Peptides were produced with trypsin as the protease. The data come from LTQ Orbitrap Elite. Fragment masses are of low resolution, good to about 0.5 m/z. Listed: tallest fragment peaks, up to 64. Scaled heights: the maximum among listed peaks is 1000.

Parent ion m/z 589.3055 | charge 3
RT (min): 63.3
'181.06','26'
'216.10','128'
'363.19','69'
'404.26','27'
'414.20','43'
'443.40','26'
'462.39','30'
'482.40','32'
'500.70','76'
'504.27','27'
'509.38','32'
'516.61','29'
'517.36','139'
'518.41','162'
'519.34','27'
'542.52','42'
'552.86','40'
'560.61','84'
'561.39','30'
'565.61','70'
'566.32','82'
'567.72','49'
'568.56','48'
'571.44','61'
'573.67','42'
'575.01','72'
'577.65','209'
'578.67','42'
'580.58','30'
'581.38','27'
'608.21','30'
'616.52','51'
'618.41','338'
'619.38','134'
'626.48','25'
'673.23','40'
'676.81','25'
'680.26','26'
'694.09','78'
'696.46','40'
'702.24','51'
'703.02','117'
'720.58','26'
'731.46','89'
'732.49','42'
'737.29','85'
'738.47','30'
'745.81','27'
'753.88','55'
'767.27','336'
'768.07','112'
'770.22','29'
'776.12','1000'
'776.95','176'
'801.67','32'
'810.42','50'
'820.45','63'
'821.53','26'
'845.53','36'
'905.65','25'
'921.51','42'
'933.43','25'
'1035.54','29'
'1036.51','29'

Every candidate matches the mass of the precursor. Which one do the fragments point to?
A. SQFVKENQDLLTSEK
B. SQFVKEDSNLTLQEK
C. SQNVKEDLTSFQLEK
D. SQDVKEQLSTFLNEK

B, SQFVKEDSNLTLQEK. Matching b and y ions: 9 for A, 16 for B, 6 for C and 4 for D.

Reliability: 99%
Identified fragments: 216.10 is b2; 363.19 is b3; 404.26 is y3; 462.39 is b4; 517.36 is y4; 518.41 is b9²⁺; 560.61 is y14³⁺; 575.01 is b10²⁺; 618.41 is y5; 619.38 is y5 13C; 731.46 is y6; 732.49 is y6 13C; 737.29 is b13-H2O²⁺ or b13-NH3²⁺; 767.27 is y13-H2O²⁺ or y13-NH3²⁺; 776.12 is y13²⁺; 810.42 is b14²⁺; 845.53 is y7; 921.51 is b8; 1035.54 is b9